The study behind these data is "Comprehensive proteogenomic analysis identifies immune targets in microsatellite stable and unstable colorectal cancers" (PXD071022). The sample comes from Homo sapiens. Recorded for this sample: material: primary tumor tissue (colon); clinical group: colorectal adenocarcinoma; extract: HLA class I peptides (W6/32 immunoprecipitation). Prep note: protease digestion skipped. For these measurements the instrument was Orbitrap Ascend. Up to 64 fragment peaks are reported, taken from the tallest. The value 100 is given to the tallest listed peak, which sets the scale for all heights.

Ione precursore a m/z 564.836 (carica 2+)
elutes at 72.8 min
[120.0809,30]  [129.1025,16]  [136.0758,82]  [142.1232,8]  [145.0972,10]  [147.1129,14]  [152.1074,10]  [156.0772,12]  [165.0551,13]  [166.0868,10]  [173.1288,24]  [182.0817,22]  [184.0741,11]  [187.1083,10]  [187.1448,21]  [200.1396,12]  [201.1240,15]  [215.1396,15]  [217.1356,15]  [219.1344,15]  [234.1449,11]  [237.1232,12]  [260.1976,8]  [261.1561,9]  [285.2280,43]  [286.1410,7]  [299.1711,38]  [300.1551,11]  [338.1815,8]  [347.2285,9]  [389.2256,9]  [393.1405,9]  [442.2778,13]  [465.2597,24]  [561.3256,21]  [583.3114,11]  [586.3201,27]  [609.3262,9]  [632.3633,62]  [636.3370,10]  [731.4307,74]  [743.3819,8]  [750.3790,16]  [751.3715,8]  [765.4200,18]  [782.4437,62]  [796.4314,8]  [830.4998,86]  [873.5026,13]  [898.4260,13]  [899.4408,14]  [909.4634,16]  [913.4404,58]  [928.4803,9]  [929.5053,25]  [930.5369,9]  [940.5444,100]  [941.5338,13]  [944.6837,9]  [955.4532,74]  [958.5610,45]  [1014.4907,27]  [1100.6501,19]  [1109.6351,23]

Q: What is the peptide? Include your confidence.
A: AVQVVADVLSK
Estimated confidence: 99%

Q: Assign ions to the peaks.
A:
y1-H2O 129.1025
y1 147.1129
y2 234.1449
internal-VAD 286.1410
b3 299.1711
y3 347.2285
y5 561.3256
y6 632.3633
y7 731.4307
b8-NH3 765.4200
b8 782.4437
y8 830.4998
y9-H2O 940.5444
y9-NH3 941.5338
y9 958.5610

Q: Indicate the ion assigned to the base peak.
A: For m/z 940.5444, the assignment is y9-H2O: the last 9 residues (QVVADVLSK), charge 1+ after loss of water.